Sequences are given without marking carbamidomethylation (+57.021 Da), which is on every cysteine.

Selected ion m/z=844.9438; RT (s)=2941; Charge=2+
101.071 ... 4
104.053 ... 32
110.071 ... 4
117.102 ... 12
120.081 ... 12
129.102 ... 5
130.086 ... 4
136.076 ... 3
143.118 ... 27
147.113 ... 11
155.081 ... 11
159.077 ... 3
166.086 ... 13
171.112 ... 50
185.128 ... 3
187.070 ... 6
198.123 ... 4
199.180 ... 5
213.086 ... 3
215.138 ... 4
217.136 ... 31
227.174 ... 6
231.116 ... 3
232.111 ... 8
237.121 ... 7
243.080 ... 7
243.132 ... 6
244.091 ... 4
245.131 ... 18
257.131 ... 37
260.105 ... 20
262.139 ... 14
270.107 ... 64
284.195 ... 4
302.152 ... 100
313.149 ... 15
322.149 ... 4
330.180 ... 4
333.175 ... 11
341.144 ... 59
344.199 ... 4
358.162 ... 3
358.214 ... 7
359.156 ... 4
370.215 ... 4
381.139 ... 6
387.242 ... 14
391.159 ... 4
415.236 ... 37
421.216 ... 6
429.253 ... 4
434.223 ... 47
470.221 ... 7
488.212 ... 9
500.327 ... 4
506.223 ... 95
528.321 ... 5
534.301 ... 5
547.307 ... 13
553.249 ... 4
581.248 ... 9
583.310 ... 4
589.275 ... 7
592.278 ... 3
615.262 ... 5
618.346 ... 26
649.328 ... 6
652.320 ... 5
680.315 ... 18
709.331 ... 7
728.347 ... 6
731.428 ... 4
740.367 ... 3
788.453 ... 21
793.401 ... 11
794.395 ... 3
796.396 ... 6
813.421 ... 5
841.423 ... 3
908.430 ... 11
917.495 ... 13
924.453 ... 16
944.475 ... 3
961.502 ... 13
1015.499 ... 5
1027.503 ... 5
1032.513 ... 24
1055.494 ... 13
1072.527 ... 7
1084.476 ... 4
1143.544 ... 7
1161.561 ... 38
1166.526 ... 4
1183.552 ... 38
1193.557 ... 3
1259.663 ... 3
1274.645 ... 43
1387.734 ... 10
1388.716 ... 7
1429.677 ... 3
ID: AVMILEDEGIAITADK
Conf.: very strong
PTMs: none | Elemental formula: C73H125N17O26S | Calculated mass: 1687.8702 Da | Precursor mass error: +1.7 ppm | Backbone bonds with an ion: 14 of 15 | Measured neutral mass: 1687.873 Da | Order not shown by the fragments: A1-V2
Ions assigned:
147.11 y1
262.14 y2
333.18 y3
434.22 y4
547.31 y5
618.35 y6
731.43 y7
788.45 y8
917.50 y9
1032.51 y10
1161.56 y11
1274.65 y12
1387.73 y13
171.11 b2
302.15 b3
415.24 b4
528.32 b5
129.10 y1-H2O
130.09 y1-NH3
1015.50 y10-NH3
1143.54 y11-H2O
143.12 a2
387.24 a4
500.33 a5
159.08 internal EG-CO
185.13 internal IA
187.07 internal EG
199.18 internal IL-CO
215.14 internal IT
217.14 internal MI-CO
227.17 internal IL
231.12 internal VM
243.13 internal LE
245.13 internal MI
344.20 internal VMI
358.16 internal LED
358.21 internal MIL
104.05 immonium M

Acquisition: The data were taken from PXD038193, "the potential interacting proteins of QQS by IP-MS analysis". The sample under study is from Arabidopsis thaliana. Recorded for this sample: material: anthers; time: flower stage 12-15; genotype: QQS overexpression (35S:QQS-GFP); extract: anti-GFP immunoprecipitation. Protease for the digest: trypsin. Instrument used: LTQ. Fragmentation used: HCD.